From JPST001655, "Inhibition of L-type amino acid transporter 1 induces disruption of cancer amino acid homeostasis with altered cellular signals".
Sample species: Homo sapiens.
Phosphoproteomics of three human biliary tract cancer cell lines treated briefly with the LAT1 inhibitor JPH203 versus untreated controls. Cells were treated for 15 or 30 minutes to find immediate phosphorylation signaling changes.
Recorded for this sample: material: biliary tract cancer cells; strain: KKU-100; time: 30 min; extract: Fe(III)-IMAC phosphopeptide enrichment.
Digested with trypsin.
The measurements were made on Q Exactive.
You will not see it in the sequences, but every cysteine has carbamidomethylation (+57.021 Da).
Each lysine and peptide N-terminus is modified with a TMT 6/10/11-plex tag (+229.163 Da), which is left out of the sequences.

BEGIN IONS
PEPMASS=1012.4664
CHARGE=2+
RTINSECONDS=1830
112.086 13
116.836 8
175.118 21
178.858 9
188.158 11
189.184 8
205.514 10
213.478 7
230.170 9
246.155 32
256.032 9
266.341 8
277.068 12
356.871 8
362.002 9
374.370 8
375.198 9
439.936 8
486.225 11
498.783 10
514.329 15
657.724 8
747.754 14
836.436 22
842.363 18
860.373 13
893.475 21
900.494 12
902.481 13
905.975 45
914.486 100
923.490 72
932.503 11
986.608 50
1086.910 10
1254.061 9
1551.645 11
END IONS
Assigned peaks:
112.09 imm(R-NH3)
175.12 y1
230.17 tag ion
246.16 y2
375.20 y3
486.23 y4-H2O
514.33 b2
986.61 b4
Interpretation: QRKDS(+79.97)AS(+79.97)EEEAR
Probability: 90%
Could also be: none found
Elemental formula: C70[13C]8H134N22[15N]2O34P2; Mass error: +0.2 ppm; Explained intensity: 24%; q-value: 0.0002; Protein match: Cell growth-regulating nucleolar protein (LYAR, Q9NX58); Location: 254-265; Protein's organism: Homo sapiens; Measured neutral mass: 2022.918 Da; Order not shown by the fragments: Q1-R2, K3-D4, S5-E9